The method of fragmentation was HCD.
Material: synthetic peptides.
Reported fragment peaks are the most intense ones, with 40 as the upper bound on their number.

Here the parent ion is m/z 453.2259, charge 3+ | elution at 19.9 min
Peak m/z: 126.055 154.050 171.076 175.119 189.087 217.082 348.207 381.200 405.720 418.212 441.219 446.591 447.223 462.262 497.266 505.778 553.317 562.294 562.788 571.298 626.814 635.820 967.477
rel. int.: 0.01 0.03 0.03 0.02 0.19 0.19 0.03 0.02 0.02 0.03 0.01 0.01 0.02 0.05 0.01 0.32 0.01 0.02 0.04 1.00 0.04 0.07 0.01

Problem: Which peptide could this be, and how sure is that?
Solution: SEMSIDRNIHR, 99%

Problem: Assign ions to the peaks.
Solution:
571.298  y9^2
505.778  y8^2
189.087  a2
217.082  b2
635.820  y10^2
462.262  y7^2
562.788  y9-17^2
626.814  y10-18^2
348.207  y5^2
175.119  y1
405.720  y6^2
562.294  y9-18^2
447.223  precursor-18^3
381.200  y9^3
497.266  y8-17^2